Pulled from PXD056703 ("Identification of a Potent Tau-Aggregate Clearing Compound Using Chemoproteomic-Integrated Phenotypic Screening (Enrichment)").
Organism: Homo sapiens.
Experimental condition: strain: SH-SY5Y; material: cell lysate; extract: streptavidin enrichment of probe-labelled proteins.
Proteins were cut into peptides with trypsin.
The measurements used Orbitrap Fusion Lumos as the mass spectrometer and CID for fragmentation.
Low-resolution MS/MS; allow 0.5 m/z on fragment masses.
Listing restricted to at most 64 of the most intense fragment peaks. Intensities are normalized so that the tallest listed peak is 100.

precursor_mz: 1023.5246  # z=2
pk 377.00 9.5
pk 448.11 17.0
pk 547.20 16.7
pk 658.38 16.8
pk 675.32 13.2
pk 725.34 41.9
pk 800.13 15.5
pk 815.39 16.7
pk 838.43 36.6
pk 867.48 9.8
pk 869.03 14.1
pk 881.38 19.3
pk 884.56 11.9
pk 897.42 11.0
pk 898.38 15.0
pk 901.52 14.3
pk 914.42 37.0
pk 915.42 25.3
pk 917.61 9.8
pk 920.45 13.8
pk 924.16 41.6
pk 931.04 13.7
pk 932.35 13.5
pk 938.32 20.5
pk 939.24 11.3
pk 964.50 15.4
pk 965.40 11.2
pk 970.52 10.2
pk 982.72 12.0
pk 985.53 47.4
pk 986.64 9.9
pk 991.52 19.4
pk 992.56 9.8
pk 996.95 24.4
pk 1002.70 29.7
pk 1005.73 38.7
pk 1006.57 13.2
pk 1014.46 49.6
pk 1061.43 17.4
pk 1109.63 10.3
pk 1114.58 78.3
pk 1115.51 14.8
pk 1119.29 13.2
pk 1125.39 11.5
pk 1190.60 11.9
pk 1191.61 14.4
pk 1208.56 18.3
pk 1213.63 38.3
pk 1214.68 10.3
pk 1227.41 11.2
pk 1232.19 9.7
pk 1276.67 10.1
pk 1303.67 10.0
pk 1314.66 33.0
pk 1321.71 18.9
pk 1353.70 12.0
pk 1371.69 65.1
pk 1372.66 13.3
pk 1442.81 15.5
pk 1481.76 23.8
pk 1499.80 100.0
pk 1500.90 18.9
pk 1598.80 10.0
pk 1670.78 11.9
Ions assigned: 725.34 y4, 838.43 y5, 985.53 y6, 1114.58 y7, 1213.63 y8, 1314.66 y9, 1371.69 y10, 1442.81 y11, 1499.80 y12, 1598.80 y13, 800.13 y13++, 881.38 y14++, 448.11 b4, 547.20 b5, 675.32 b7, 932.35 b10, 1061.43 b11, 1208.56 b12, 1321.71 b13, 1670.78 b16, 1353.70 y10-H2O, 1481.76 y12-H2O, 658.38 b7-NH3, 815.39 b9-H2O, 914.42 b10-H2O, 1190.60 b12-H2O, 1191.61 b12-NH3, 1303.67 b13-H2O, 1014.46 parent-H2O++, 986.64 y6 13C, 1115.51 y7 13C, 1214.68 y8 13C, 1372.66 y10 13C, 1500.90 y12 13C
Rank 1: AVNYVGAGTVEFIM(+15.99)DSK(+229.16), 99%
Mods: oxidation on M14 and a TMT 6/10/11-plex tag on K17
Elemental formula: C88[13C]4H145N20[15N]O29S
Theoretical neutral mass: 2045.0342 Da
Bonds covered: 12 of 16
Protein match: Methylcrotonoyl-CoA carboxylase subunit alpha, mitochondrial (MCCC1, Q96RQ3)
Protein's organism: Homo sapiens
Measured neutral mass: 2045.035 Da
Order not shown by the fragments: A1-N3, M14-S16